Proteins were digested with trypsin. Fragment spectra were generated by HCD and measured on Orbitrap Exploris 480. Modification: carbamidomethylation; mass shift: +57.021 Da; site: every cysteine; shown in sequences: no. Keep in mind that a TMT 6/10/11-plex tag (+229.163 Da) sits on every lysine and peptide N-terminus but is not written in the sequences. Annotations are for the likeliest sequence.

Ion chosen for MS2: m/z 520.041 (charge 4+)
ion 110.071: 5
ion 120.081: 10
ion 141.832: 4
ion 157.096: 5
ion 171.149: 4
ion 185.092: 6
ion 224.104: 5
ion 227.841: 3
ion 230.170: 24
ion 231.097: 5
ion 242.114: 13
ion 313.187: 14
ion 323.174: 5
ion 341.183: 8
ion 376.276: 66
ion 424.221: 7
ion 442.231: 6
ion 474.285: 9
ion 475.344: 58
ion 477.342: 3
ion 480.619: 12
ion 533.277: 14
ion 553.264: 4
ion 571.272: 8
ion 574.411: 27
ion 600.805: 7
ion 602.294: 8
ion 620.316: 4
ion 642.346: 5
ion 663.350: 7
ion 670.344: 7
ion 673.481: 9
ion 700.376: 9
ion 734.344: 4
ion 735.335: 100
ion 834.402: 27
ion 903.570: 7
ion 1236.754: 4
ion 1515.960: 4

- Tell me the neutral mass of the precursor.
  2076.135 Da, which is the difference m/z − 1.00728 multiplied by 4.

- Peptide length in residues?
  16 residues long.

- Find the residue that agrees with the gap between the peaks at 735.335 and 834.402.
  Here the gap is 99.067, a match for valine (V) with its residue mass of 99.068.

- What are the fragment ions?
  b5 = 735.34, y1 = 376.28, y2 = 475.34, y3 = 574.41, b6 = 834.40, tag ion = 230.17, b3 = 533.28, PSG internal = 242.11, y4 = 673.48, PSGVTE internal = 571.27, VPSG internal = 341.18, b4-H2O = 602.29, y6 = 903.57, PS internal = 185.09, PSGVT internal = 442.23, PSG-H2O internal = 224.10, TE internal = 231.10, GV internal = 157.10

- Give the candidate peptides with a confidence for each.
  TSDSDVPSGVTEVVVK - very high